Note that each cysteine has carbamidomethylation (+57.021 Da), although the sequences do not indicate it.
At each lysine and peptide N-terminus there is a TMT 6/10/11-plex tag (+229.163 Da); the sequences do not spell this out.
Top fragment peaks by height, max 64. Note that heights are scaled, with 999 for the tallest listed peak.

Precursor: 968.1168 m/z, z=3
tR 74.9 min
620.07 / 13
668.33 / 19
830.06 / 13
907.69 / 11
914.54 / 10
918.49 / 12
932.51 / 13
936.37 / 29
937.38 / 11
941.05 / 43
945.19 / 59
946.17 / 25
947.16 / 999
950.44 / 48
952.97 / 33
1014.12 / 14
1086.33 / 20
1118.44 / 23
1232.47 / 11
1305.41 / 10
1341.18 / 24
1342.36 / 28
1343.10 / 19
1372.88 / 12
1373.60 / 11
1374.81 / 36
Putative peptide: AQCYM(ox)DTEQYEEAVRDYEK
Assignment confidence: 0.90
Monoisotopic mass: 2901.3203 Da
Mass error: +2.9 ppm
Bonds covered: 2 of 18
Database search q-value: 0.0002
Taxon: Homo sapiens
Marked peaks:
620.07 / 13 = unknown
668.33 / 19 = unknown
830.06 / 13 = unknown
907.69 / 11 = unknown
914.54 / 10 = unknown
918.49 / 12 = unknown
932.51 / 13 = unknown
936.37 / 29 = unknown
937.38 / 11 = unknown
941.05 / 43 = unknown
945.19 / 59 = y13++
946.17 / 25 = unknown
947.16 / 999 = unknown
950.44 / 48 = unknown
952.97 / 33 = unknown
1014.12 / 14 = unknown
1086.33 / 20 = unknown
1118.44 / 23 = b16++
1232.47 / 11 = unknown
1305.41 / 10 = unknown
1341.18 / 24 = unknown
1342.36 / 28 = unknown
1343.10 / 19 = unknown
1372.88 / 12 = unknown
1373.60 / 11 = unknown
1374.81 / 36 = unknown

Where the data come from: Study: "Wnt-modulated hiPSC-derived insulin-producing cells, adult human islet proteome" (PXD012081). Taxonomy: Homo sapiens. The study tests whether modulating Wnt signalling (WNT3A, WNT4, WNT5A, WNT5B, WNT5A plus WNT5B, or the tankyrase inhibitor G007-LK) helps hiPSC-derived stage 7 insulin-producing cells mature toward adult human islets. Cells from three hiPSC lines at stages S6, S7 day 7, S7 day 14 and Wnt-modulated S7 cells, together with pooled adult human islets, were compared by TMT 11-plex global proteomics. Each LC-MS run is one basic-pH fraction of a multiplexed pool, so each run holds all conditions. Conditions of this sample: run type: fraction series; material: hiPSC-derived pancreatic endocrine cells and adult pancreatic islets (mixed in TMT pool); extract: basic pH reversed-phase peptide fraction. Proteins were cut into peptides with trypsin. Spectra from Orbitrap Fusion, fragmentation method CID. Fragment masses are of low resolution, good to about 0.5 m/z.